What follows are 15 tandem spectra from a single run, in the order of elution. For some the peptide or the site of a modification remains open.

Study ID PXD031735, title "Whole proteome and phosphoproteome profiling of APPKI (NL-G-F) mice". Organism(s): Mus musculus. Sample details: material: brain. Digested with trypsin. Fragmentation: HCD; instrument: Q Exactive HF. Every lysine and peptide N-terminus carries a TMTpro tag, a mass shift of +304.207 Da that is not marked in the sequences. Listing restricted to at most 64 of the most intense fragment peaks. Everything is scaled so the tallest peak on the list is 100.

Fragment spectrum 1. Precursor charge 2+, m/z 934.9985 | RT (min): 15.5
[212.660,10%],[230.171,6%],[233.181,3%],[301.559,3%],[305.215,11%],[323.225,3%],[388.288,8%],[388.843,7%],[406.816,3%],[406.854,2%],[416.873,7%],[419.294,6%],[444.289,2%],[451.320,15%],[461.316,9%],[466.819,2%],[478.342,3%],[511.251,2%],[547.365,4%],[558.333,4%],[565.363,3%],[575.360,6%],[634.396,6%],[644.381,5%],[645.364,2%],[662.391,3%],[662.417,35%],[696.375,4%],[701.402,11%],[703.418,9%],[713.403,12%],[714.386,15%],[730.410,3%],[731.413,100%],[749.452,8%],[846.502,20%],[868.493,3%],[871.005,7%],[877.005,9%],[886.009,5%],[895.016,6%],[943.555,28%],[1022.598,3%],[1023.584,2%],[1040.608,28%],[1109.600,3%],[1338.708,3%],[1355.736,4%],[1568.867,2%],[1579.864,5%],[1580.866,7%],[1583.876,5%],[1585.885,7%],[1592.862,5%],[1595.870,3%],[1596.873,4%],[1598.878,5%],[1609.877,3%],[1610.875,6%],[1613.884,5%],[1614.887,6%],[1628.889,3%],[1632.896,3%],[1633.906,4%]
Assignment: RNSS(ph)PPPSPNK
Confidence: firm, 99%
Explained intensity: 57%
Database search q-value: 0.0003
Residues whose order the peaks leave open: none
Annotation:
  451.320 y1
  565.363 y2
  662.417 y3
  749.452 y4
  846.502 y5
  943.555 y6
  1040.608 y7
  461.316 b1
  575.360 b2
  662.391 b3
  1022.598 y7-H2O
  1023.584 y7-NH3
  558.333 b2-NH3
  644.381 b3-H2O
  645.364 b3-NH3
  731.413 b4-H3PO4
  1109.600 b8-H3PO4
  547.365 a2
  634.396 a3
  886.009 precursor-H3PO4^2
  305.215 whole tag

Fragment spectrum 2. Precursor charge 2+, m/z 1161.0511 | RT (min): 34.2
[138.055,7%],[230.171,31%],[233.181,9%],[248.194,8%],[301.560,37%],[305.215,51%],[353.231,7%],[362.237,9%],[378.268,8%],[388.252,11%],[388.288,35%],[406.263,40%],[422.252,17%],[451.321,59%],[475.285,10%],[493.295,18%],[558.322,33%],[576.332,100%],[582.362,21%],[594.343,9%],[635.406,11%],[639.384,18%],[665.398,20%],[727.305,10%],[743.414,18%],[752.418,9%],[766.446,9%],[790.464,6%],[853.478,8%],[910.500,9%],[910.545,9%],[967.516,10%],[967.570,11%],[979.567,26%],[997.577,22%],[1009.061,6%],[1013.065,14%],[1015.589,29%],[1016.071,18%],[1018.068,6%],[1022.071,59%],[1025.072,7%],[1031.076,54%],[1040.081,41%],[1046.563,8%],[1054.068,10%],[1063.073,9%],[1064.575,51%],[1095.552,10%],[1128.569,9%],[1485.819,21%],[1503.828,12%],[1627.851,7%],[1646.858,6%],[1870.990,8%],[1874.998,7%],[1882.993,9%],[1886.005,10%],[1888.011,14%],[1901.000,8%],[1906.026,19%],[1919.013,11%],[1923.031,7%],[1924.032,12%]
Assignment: TSTPVRS(ph)PGGS(ph)TM(ox)MK
Confidence: tentative, 55%
Other candidates: TSTPVRS(ph)PGGST(ph)M(ox)MK (tentative, 40%)
Same sequence; the site is what is uncertain.
Annotation under the best match:
  451.321 y1
  582.362 y2
  406.263 b1
  493.295 b2
  594.343 b3
  790.464 b5
  665.398 y3-CH4SO
  766.446 y4-CH4SO
  475.285 b2-H2O
  576.332 b3-H2O
  1015.589 b7-H3PO4
  1095.552 b7-H2O
  378.268 a1
  353.231 internal PVR
  305.215 whole tag

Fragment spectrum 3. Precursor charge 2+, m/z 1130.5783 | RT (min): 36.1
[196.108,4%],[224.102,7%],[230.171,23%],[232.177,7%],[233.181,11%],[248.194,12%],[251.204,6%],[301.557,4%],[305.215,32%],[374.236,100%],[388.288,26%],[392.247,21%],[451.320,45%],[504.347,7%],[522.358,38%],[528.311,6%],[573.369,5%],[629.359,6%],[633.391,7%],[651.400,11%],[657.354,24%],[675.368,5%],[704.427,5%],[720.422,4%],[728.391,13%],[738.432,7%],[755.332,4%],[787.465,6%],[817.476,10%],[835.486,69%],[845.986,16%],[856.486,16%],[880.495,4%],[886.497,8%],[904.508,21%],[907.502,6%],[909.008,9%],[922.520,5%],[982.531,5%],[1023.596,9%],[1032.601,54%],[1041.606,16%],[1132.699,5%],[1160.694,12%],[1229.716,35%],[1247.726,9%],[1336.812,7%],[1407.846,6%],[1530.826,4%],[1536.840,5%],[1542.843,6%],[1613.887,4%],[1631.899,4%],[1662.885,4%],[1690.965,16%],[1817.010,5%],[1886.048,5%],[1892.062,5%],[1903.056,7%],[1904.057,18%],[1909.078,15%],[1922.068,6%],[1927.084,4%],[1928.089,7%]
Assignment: S(ph)PGEAKS(ph)PSEAK
Confidence: good, 95%
Explained intensity: 42%
Residues whose order the peaks leave open: S1-E4, A5-S7
Annotation:
  451.320 y1
  522.358 y2
  651.400 y3
  738.432 y4
  835.486 y5
  755.332 b4
  504.347 y2-H2O
  633.391 y3-H2O
  720.422 y4-H2O
  817.476 y5-H2O
  904.508 y6-H3PO4
  1336.812 y7-H3PO4
  1407.846 y8-H3PO4
  704.427 y8-H3PO4^2
  1690.965 y11-H3PO4
  845.986 y11-H3PO4^2
  528.311 b3-H3PO4
  657.354 b4-H3PO4
  728.391 b5-H3PO4
  1160.694 b6-H3PO4
  787.465 internal PGEAK
  305.215 whole tag

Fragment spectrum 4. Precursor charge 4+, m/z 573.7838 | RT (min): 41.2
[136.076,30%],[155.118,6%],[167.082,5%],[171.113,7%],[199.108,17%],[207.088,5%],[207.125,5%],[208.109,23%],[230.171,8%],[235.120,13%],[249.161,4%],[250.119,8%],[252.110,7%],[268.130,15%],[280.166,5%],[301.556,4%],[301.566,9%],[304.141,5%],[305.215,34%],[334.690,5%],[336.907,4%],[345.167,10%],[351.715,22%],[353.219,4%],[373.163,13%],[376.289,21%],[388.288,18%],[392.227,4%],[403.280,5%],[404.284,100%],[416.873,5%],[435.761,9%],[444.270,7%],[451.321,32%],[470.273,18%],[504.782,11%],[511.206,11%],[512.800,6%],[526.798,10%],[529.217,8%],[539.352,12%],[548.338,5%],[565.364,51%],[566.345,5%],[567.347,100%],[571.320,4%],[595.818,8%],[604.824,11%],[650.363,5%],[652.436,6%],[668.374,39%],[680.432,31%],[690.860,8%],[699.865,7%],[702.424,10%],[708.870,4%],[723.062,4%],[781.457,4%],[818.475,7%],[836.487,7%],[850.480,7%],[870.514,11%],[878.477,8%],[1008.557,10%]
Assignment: VYISS(ph)PHSS(ph)PAHNK
Confidence: tentative, 60%
Other candidates: VYISSPHS(ph)S(ph)PAHNK (speculative, 20%); VYIS(ph)SPHSS(ph)PAHNK (speculative, 10%)
Same sequence; the site is what is uncertain.
Annotation under the best match:
  451.321 y1
  565.364 y2
  702.424 y3
  351.715 y3^2
  870.514 y5
  435.761 y5^2
  404.284 b1
  567.347 b2
  680.432 b3
  548.338 y2-NH3
  470.273 y6-H3PO4^2
  836.487 b5-H3PO4
  376.289 a1
  539.352 a2
  652.436 a3
  207.125 internal PH-CO
  235.120 internal PH
  252.110 internal HN
  136.076 immonium Y
  305.215 whole tag

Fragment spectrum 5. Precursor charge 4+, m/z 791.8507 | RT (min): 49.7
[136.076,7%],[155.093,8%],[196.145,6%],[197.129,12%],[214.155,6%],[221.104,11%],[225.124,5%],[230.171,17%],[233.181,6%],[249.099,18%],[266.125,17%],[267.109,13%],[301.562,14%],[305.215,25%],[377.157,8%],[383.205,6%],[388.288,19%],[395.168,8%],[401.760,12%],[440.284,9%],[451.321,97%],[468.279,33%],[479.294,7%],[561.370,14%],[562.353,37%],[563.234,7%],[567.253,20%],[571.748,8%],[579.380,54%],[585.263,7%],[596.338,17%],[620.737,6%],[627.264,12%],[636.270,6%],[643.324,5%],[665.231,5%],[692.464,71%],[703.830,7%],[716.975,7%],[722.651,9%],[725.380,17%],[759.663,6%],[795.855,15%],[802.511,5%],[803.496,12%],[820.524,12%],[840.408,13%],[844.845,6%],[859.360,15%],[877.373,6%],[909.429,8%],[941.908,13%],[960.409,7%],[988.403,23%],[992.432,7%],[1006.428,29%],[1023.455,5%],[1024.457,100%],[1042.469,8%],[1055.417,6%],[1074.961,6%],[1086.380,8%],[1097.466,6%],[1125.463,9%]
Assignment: YQEDS(ph)DPERS(ph)DYEEHQLQK
Confidence: good, 85%
Other candidates: YQEDS(ph)DPERSDY(ph)EEHQLQK (speculative, 10%)
Same sequence; the site is what is uncertain.
Explained intensity: 64%
Residues whose order the peaks leave open: S5-E14
Annotation under the best match:
  451.321 y1
  579.380 y2
  692.464 y3
  820.524 y4
  479.294 y5^2
  468.279 b1
  596.338 b2
  725.380 b3
  840.408 b4
  561.370 y2-H2O
  562.353 y2-NH3
  802.511 y4-H2O
  803.496 y4-NH3
  909.429 b5-H3PO4
  1024.457 b6-H3PO4
  703.830 b9-H3PO4^2
  844.845 b11-H3PO4^2
  1055.417 b14-H3PO4^2
  440.284 a1
  249.099 internal EH-H2O
  266.125 internal HQ
  267.109 internal EH
  377.157 internal EHQ-H2O
  383.205 internal PER
  395.168 internal EHQ
  665.231 internal PERS(ph)D
  136.076 immonium Y
  305.215 whole tag

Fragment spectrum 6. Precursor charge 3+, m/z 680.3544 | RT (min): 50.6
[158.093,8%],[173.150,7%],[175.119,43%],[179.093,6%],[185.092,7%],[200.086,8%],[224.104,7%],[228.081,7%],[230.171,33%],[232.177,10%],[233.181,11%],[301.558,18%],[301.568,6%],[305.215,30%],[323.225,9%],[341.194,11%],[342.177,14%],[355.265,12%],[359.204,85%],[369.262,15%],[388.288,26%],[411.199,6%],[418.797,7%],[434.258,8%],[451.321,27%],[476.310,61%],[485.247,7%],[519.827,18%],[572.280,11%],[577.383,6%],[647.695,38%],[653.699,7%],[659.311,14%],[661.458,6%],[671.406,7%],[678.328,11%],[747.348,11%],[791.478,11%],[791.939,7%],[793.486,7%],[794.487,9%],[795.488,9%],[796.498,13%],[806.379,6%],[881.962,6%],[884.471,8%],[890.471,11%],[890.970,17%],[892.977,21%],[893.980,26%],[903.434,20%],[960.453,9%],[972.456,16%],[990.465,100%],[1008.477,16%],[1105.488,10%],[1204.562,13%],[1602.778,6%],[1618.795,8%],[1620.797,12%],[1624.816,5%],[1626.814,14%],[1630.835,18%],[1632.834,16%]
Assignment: KVDSPFSSGS(ph)PSR
Confidence: good, 95%
Explained intensity: 51%
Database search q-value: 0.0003
Residues whose order the peaks leave open: P5-S10, P11-S12
Annotation:
  175.119 y1
  359.204 y3
  369.262 b1^2
  418.797 b2^2
  476.310 b3^2
  519.827 b4^2
  158.093 y1-NH3
  341.194 y3-H2O
  342.177 y3-NH3
  485.247 y5-H3PO4
  572.280 y6-H3PO4
  659.311 y7-H3PO4
  806.379 y8-H3PO4
  903.434 y9-H3PO4
  990.465 y10-H3PO4
  1105.488 y11-H3PO4
  1204.562 y12-H3PO4
  791.939 b10-H3PO4^2
  647.695 precursor-H3PO4^3
  185.092 internal SP
  305.215 whole tag

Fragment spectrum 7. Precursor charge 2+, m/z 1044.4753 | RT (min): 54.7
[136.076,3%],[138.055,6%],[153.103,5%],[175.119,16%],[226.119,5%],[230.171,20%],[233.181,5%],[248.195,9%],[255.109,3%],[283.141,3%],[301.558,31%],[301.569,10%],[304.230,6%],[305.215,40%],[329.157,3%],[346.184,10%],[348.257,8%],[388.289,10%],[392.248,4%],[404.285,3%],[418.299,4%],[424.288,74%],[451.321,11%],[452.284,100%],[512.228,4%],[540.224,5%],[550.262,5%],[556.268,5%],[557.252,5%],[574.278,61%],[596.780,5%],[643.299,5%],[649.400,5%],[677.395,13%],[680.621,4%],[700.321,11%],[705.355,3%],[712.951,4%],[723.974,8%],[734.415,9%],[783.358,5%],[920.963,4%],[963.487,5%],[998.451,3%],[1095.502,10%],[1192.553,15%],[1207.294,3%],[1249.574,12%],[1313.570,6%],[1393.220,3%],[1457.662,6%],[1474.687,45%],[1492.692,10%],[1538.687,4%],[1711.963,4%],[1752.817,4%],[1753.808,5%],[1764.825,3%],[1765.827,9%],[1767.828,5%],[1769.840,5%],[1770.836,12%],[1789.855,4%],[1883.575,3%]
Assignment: FPQGPPSQM(ox)GS(ph)PMGNR
Confidence: firm, 99%
Explained intensity: 51%
Residues whose order the peaks leave open: P2-Q3, P5-S11, P12-M13, G14-N15
Annotation:
  175.119 y1
  346.184 y3
  574.278 y5
  452.284 b1
  677.395 b3
  734.415 b4
  329.157 y3-NH3
  557.252 y5-NH3
  643.299 y6-H3PO4
  700.321 y7-H3PO4
  1313.570 y13-H3PO4
  1538.687 y15-H3PO4
  424.288 a1
  649.400 a3
  226.119 internal PQ
  283.141 internal PQG
  305.215 whole tag

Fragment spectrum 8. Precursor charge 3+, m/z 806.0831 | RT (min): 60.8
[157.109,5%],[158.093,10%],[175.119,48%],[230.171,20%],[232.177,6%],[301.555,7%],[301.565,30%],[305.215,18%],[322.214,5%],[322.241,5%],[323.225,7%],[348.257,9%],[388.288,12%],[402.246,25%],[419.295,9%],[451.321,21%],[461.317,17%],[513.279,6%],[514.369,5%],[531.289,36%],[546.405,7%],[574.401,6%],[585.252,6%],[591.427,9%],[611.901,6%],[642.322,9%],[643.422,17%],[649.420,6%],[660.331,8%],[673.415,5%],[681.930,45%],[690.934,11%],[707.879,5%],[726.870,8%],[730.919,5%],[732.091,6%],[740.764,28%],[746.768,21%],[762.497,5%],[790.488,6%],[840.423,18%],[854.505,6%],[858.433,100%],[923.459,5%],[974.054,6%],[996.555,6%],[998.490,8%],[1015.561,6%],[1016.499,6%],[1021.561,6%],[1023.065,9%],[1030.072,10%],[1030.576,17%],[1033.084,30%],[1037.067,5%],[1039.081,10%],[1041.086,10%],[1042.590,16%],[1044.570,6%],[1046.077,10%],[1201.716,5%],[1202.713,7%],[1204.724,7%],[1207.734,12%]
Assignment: RIS(ph)FKGT(ph)PTEEQVR
Confidence: firm, 99%
Explained intensity: 44%
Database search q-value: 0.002
Residues whose order the peaks leave open: S3-T7, P8-T9, Q12-V13
Annotation:
  175.119 y1
  402.246 y3
  531.289 y4
  660.331 y5
  858.433 y7
  461.317 b1
  574.401 b2
  157.109 y1-H2O
  158.093 y1-NH3
  513.279 y4-H2O
  642.322 y5-H2O
  840.423 y7-H2O
  998.490 y9-H3PO4
  643.422 b3-H3PO4
  322.214 b3-H3PO4^2
  790.488 b4-H3PO4
  611.901 b5-H3PO4^2
  730.919 b7-H3PO4^2
  546.405 a2
  585.252 internal PTEEQ
  305.215 whole tag

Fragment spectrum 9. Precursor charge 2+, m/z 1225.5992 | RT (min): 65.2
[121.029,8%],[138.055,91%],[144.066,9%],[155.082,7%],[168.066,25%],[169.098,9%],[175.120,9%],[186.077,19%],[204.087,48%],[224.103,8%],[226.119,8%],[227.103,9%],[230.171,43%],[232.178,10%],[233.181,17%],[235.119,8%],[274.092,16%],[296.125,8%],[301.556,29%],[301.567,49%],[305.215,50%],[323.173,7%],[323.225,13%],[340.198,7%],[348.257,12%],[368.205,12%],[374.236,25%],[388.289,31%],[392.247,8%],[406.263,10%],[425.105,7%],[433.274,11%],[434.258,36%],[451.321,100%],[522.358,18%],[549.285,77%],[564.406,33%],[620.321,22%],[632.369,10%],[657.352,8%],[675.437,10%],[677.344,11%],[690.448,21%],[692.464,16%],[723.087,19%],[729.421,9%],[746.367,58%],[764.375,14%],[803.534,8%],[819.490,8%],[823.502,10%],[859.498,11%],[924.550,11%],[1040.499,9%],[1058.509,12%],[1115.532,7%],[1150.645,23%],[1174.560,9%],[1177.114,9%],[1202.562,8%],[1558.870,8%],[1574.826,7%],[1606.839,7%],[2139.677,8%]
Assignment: EDAGSPSQGS(ph)PETMQLK
Confidence: tentative, 50%
Other candidates: EDAGS(ph)PSQGSPETMQLK (speculative, 30%); EDAGSPS(ph)QGSPETMQLK (speculative, 20%)
Same sequence; the site is what is uncertain.
Annotation under the best match:
  451.321 y1
  564.406 y2
  692.464 y3
  823.502 y4
  924.550 y5
  1150.645 y7
  434.258 b1
  549.285 b2
  620.321 b3
  677.344 b4
  764.375 b5
  675.437 y3-NH3
  746.367 b5-H2O
  1058.509 b8-H2O
  1115.532 b9-H2O
  1202.562 b10-H3PO4
  406.263 a1
  305.215 whole tag

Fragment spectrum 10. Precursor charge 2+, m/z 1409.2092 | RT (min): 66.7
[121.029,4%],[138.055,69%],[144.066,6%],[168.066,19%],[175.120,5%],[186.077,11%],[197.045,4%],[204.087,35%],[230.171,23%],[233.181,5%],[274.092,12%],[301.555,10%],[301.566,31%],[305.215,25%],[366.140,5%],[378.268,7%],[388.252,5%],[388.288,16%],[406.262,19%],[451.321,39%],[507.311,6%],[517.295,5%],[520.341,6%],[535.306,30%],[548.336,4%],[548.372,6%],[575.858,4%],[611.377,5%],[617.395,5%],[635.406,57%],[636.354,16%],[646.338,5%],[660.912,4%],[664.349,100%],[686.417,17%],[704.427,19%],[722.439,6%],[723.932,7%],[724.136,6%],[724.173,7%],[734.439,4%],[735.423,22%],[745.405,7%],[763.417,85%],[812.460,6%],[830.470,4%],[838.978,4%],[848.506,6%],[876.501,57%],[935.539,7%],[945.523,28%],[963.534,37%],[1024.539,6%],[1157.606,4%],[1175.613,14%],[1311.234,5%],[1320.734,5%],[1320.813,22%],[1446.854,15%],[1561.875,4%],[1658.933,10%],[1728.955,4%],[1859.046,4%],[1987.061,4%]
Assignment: TEEVLSPDGS(ph)PSKS(ph)PSK
Confidence: tentative, 60%
Other candidates: TEEVLSPDGS(ph)PS(ph)KSPSK (speculative, 35%)
Same sequence; the site is what is uncertain.
Annotation under the best match:
  451.321 y1
  635.406 y3
  406.262 b1
  535.306 b2
  664.349 b3
  763.417 b4
  876.501 b5
  963.534 b6
  1175.613 b8
  520.341 y2-H2O
  617.395 y3-H2O
  704.427 y4-H3PO4
  1320.813 y7-H3PO4
  517.295 b2-H2O
  646.338 b3-H2O
  745.405 b4-H2O
  945.523 b6-H2O
  1157.606 b8-H2O
  378.268 a1
  507.311 a2
  636.354 a3
  735.423 a4
  848.506 a5
  935.539 a6
  305.215 whole tag

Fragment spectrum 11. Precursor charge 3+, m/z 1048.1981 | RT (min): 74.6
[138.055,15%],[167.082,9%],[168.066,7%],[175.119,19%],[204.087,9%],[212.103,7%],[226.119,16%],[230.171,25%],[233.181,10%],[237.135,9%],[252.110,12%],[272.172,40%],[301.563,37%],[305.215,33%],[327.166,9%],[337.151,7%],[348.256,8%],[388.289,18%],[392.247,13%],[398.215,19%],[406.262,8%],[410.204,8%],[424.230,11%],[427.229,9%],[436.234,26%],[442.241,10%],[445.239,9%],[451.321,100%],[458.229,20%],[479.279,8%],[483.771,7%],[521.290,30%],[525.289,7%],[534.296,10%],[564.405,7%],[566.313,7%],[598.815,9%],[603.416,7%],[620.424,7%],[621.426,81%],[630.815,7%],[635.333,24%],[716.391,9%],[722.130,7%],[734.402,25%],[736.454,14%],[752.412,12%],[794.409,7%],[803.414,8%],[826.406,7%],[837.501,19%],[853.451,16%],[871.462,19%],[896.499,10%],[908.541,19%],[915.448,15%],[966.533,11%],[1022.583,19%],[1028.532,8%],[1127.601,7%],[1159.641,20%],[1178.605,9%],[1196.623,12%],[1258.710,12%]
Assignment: SSSS(ph)VHLM(ox)EPQTTVVHNATDGIK
Confidence: good, 90%
Explained intensity: 50%
Residues whose order the peaks leave open: S4-V14
Annotation:
  451.321 y1
  564.405 y2
  621.426 y3
  736.454 y4
  837.501 y5
  908.541 y6
  1022.583 y7
  1159.641 y8
  1258.710 y9
  392.247 b1
  479.279 b2
  566.313 b3
  603.416 y3-H2O
  635.333 b4-H3PO4
  734.402 b5-H3PO4
  871.462 b6-H3PO4
  436.234 b6-H3PO4^2
  630.815 b9-H3PO4^2
  226.119 internal PQ
  237.135 internal VH
  252.110 internal HN
  327.166 internal PQT
  305.215 whole tag

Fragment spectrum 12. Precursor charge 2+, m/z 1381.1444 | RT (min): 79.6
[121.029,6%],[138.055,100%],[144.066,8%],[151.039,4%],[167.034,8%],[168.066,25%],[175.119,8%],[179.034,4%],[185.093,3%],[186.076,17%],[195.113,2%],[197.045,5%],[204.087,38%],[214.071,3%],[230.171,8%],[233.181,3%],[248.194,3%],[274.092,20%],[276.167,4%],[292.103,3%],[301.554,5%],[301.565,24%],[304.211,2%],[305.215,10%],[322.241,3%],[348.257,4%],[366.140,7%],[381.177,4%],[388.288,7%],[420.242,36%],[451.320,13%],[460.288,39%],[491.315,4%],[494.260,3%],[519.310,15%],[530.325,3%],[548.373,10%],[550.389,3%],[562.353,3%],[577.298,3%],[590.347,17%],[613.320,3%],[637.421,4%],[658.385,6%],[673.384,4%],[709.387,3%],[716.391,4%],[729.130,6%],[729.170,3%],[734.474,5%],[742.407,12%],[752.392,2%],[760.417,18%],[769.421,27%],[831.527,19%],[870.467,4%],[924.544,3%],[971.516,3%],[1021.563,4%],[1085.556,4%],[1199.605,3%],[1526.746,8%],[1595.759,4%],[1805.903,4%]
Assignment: DVATS(ph)PIS(ph)PTENNTTPPDALTR
Confidence: good, 85%
Other candidates: DVAT(ph)SPIS(ph)PTENNTTPPDALTR (speculative, 10%)
Same sequence; the site is what is uncertain.
Explained intensity: 35%
Residues whose order the peaks leave open: T4-S8, P9-E11, P16-D18, A19-L20
Annotation under the best match:
  175.119 y1
  276.167 y2
  460.288 y4
  769.421 y7
  870.467 y8
  971.516 y9
  1085.556 y10
  1199.605 y11
  1526.746 y14
  420.242 b1
  519.310 b2
  590.347 b3
  752.392 y7-NH3
  1595.759 y15-H3PO4
  1805.903 y17-H3PO4
  673.384 b4-H2O
  760.417 b5-H3PO4
  491.315 a2
  562.353 a3
  381.177 internal PPDA
  494.260 internal PPDAL
  305.215 whole tag

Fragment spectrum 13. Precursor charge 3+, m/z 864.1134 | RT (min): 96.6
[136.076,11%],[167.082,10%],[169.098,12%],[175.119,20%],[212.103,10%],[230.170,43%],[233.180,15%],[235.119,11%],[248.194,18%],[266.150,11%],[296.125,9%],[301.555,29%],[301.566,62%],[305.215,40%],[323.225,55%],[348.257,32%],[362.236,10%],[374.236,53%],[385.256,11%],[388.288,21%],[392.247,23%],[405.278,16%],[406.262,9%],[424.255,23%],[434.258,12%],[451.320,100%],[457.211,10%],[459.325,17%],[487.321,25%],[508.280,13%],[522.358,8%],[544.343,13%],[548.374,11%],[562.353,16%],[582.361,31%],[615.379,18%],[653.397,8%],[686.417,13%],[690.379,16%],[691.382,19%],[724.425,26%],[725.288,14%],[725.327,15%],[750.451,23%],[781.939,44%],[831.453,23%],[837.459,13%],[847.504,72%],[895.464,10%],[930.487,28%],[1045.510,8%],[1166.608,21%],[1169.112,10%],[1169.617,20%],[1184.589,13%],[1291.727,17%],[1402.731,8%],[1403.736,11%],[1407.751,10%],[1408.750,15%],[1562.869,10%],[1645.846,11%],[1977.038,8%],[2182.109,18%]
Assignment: S(ph)IGAAEDDRPYLAPPAMK
Confidence: firm, 99%
Explained intensity: 41%
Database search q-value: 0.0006
Residues whose order the peaks leave open: S1-D7, R9-A13
Annotation:
  451.320 y1
  582.361 y2
  653.397 y3
  750.451 y4
  847.504 y5
  424.255 y5^2
  724.425 y10^2
  1562.869 y11
  781.939 y11^2
  895.464 y13-NH3^2
  487.321 b2-H3PO4
  544.343 b3-H3PO4
  615.379 b4-H3PO4
  686.417 b5-H3PO4
  930.487 b7-H3PO4
  1045.510 b8-H3PO4
  1645.846 b13-H3PO4
  831.453 precursor-H3PO4^3
  266.150 internal APP
  136.076 immonium Y
  305.215 whole tag

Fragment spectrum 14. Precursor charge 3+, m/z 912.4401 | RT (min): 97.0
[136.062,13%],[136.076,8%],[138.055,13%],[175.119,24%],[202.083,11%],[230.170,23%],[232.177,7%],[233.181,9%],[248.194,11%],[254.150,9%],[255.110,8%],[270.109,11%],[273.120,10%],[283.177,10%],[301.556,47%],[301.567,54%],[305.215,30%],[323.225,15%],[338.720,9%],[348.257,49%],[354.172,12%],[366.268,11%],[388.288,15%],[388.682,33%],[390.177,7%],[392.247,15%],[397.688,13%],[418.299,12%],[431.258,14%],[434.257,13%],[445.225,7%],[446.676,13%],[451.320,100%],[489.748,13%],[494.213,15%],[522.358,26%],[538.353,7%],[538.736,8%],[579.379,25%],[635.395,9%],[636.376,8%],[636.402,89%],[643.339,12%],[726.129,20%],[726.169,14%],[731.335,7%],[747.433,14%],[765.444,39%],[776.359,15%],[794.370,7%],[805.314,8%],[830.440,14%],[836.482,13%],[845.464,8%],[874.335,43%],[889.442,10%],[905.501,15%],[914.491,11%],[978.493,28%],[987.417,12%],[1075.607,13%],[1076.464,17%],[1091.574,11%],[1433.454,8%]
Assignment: GS(ph)M(ox)ESLALSNATGLS(ph)AEGGAK
Confidence: good, 90%
Explained intensity: 45%
Residues whose order the peaks leave open: G1-E4, S5-A7, L8-S15
Annotation:
  451.320 y1
  522.358 y2
  579.379 y3
  636.402 y4
  765.444 y5
  836.482 y6
  805.314 b4
  1076.464 b7
  747.433 y5-H2O
  905.501 y7-H3PO4
  1075.607 y9-H3PO4
  431.258 b2-H3PO4
  794.370 b5-H3PO4
  874.335 b5-H2O
  987.417 b6-H2O
  978.493 b7-H3PO4
  1091.574 b8-H3PO4
  202.083 internal SN
  255.110 internal SNA-H2O
  273.120 internal SNA
  305.215 whole tag

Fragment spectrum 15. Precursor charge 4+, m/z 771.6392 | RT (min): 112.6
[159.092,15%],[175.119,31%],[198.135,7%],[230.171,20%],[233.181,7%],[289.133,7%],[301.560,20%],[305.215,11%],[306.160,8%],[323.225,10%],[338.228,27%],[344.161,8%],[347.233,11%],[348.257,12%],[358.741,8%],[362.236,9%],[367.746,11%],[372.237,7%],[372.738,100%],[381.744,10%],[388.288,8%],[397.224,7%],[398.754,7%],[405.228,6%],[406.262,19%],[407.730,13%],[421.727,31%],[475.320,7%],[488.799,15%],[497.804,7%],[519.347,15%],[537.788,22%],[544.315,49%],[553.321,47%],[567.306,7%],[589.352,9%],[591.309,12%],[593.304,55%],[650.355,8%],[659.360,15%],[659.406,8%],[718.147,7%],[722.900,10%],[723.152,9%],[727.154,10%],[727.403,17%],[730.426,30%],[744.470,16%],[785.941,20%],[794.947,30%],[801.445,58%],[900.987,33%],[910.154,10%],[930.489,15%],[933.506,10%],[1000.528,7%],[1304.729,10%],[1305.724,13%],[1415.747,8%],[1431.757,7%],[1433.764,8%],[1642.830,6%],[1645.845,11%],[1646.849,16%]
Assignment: TIRS(ph)PYT(ph)PDEPKEPIWVMR
Confidence: good, 95%
Explained intensity: 53%
Residues whose order the peaks leave open: P5-T7, P8-D9, P11-K12, P14-I15
Annotation:
  175.119 y1
  306.160 y2
  405.228 y3
  591.309 y4
  801.445 y6
  930.489 y7
  730.426 y9^2
  794.947 y10^2
  900.987 y12^2
  406.262 b1
  519.347 b2
  338.228 b3^2
  421.727 b4^2
  289.133 y2-NH3
  785.941 y10-H2O^2
  744.470 b4-H3PO4
  372.738 b4-H3PO4^2
  593.304 b7-H3PO4^2
  397.224 internal PIW
  659.406 internal EPK
  1000.528 internal PDEPKE
  159.092 immonium W
  305.215 whole tag